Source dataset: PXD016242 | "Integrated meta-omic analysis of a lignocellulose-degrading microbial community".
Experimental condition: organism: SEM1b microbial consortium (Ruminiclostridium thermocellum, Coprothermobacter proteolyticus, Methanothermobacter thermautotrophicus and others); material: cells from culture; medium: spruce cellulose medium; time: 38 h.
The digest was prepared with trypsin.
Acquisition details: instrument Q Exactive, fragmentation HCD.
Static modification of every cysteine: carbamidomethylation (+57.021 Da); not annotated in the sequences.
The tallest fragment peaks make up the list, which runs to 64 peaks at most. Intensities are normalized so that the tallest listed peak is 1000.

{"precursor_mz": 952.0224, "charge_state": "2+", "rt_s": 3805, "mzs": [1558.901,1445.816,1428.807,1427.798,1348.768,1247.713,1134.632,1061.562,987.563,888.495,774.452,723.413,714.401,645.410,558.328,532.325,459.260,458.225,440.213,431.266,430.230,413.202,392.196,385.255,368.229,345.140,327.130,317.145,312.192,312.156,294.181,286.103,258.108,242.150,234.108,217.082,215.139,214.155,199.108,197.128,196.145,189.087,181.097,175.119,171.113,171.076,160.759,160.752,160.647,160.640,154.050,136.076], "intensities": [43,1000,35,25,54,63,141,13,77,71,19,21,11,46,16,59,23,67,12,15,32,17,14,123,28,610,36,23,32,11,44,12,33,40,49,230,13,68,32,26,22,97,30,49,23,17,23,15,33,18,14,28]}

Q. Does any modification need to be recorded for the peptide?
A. No, nothing to report.

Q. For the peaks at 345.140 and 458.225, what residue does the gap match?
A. The step is 113.085; leucine or isoleucine (L/I) has residue mass 113.084 and matches it.

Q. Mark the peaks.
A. int. PT-28 171.113 | y1 175.119 | int. PT-18 181.097 | a2 189.087 | int. TL-18 197.128 | int. PT 199.108 | int. QI-28 214.155 | int. TL 215.139 | b2 217.082 | int. QI 242.150 | int. EQ 258.108 | int. IPT-18 294.181 | int. IPT 312.192 | a3 317.145 | b3-18 327.130 | b3 345.140 | y3-17 368.229 | y3 385.255 | a4 430.230 | b4-18 440.213 | b4 458.225 | int. PTLF 459.260 | y4 532.325 | int. PTLFV 558.328 | y5 645.410 | y12-18(2+) 714.401 | y12(2+) 723.413 | y6 774.452 | y7 888.495 | y8 987.563 | y9 1134.632 | y10 1247.713 | y11 1348.768 | y12-18 1427.798 | y12-18 M+1 1428.807 | y12 1445.816 | y13 1558.901

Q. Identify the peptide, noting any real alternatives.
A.
* SEQIPTLFVNELFPIR, firm

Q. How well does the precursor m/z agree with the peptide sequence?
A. From the calculated m/z, 952.0198, an error of +2.7 ppm follows.

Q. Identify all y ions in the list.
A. y1, y3, y4, y5, y6, y7, y8, y9, y10, y11, y12 and y13.

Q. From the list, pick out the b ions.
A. b2, b3 and b4.